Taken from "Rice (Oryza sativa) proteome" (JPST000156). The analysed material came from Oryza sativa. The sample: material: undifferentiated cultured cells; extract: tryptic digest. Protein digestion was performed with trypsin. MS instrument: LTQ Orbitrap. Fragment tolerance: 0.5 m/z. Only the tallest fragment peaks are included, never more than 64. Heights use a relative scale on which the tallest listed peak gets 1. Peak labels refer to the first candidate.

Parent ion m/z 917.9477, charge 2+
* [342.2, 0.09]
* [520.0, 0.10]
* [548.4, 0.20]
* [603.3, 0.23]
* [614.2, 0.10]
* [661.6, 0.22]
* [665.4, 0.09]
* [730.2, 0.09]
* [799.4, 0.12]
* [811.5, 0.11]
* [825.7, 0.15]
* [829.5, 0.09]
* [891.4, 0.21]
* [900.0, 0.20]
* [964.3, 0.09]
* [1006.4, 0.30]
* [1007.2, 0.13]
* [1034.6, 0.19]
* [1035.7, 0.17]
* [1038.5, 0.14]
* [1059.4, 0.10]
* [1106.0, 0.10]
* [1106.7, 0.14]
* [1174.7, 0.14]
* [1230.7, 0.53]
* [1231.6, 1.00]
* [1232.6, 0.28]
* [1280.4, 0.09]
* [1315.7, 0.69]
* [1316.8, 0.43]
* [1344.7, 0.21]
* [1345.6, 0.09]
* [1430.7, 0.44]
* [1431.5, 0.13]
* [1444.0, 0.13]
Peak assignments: {"y4": 548.4, "y5 +I": 661.6, "y7 +MV": 891.4, "y8 +D": 1006.4, "y11 +PIV": 1315.7, "y12 +D": 1430.7, "b5": 520.0, "b7 +PI": 730.2, "b8 +V": 829.5, "b11 +DMV": 1174.7, "b8-H2O": 811.5, "y8 iso1": 1007.2, "y11 iso1": 1316.8}
Likeliest peptide: FSAVDPIVDMVIDEER
Confidence: 0.90
Also possible: n/a
Mods: none | Elemental formula: C80H127N19O28S | Explained intensity: 42% | Backbone bonds with an ion: 7 of 15 | Order not shown by the fragments: F1-V4, P6-I7, M10-V11, D13-R16